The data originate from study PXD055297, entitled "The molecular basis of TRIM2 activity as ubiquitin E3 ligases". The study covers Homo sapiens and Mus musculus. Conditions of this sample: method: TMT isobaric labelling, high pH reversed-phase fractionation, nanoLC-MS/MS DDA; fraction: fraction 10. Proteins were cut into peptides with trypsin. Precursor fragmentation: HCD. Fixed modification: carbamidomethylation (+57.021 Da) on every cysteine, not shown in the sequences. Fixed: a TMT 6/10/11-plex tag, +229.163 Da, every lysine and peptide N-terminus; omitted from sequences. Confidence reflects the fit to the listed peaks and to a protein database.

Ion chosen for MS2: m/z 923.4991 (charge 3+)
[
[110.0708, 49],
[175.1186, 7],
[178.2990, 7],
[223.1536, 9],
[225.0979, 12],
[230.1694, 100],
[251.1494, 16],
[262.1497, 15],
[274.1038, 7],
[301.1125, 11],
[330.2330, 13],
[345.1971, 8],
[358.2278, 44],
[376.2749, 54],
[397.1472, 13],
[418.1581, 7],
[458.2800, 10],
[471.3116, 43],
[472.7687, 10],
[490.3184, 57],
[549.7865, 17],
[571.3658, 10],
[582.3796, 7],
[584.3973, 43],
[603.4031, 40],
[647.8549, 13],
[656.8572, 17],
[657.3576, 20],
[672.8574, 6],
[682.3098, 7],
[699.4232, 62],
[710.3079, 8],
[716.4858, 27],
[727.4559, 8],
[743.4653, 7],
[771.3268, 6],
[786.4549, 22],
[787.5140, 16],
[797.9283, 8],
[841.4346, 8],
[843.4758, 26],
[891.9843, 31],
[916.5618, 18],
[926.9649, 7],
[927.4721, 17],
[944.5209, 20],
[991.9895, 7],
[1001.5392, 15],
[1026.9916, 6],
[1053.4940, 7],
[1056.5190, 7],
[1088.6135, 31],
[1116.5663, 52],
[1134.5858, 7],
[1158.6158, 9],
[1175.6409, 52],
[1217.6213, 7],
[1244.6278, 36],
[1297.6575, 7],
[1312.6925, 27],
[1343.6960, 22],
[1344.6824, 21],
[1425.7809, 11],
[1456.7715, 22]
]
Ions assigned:
- 110.0708: H immonium
- 223.1536: int LH-CO
- 225.0979: int HS
- 230.1694: tag ion
- 251.1494: int LH
- 274.1038: int TGD
- 301.1125: int GDQ
- 330.2330: a1
- 358.2278: b1
- 376.2749: y1
- 397.1472: int HSGD
- 471.3116: b2
- 490.3184: y2
- 584.3973: b3
- 603.4031: y3
- 647.8549: y10-H2O 2+
- 656.8572: y10 2+
- 657.3576: y10 2+ isotope
- 699.4232: b4
- 716.4858: y4
- 786.4549: b5
- 787.5140: y5
- 843.4758: b6
- 916.5618: y6
- 926.9649: b16 2+
- 944.5209: b7
- 1001.5392: b8
- 1026.9916: b18 2+
- 1088.6135: y8
- 1116.5663: b9
- 1158.6158: y9-NH3
- 1175.6409: y9
- 1244.6278: b10
- 1312.6925: y10
- 1343.6960: b11
- 1425.7809: y11
- 1456.7715: b12
Possible peptides:
#1 QIIDSGTGDQVLHSGDEALLNK (confidence 99%)
Precursor error: -0.1 ppm
Matched intensity: 80%
Cleavages seen: 20 of 21
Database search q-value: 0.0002
Source protein: Uncharacterized protein C3orf38 homolog (Q3TTL0)
Position in protein: 316-337
Taxon: Mus musculus